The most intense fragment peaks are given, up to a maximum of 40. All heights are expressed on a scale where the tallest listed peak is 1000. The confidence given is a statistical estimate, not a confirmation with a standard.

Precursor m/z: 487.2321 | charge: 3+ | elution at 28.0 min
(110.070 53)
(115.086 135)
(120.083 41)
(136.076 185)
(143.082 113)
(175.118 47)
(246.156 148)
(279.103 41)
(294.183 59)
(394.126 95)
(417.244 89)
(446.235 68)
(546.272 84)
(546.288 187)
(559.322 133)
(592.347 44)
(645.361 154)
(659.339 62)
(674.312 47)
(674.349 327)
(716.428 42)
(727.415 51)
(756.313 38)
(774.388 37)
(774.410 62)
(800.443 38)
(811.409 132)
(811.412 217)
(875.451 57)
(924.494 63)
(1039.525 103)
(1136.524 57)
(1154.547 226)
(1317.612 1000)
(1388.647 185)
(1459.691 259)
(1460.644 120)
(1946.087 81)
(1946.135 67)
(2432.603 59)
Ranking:
- AAYDDLHDLAEAR	0.99
Modified residues: none
Chemical formula: C62H94N18O23
Mass error: +0.4 ppm
Explained intensity: 65%
Backbone bonds with an ion: 11 of 12
From protein: Spectrin beta chain, non-erythrocytic 1 (SPTBN1_2, A0A922LHJ5)
Residues: 879-891
Taxon: Schistosoma haematobium
Precursor neutral mass: 1458.674 Da
Residues the ladder does not order: A10-E11
Fragment matches: Imm-H = 110.070, a2 = 115.086, Imm-Y = 136.076, b2 = 143.082, y1 = 175.118, y2 = 246.156, internal YDD = 394.126, y4 = 446.235, y5 = 559.322, y6 = 674.349, y7 = 811.409, y8 = 924.494, y9 = 1039.525, y10 = 1154.547, y11 = 1317.612, y12 = 1388.647, parent = 1459.691

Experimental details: The material is from Schistosoma haematobium. Sample details: strain: Egyptian strain. The enzyme used for digestion was trypsin. The spectra were recorded on TripleTOF 5600.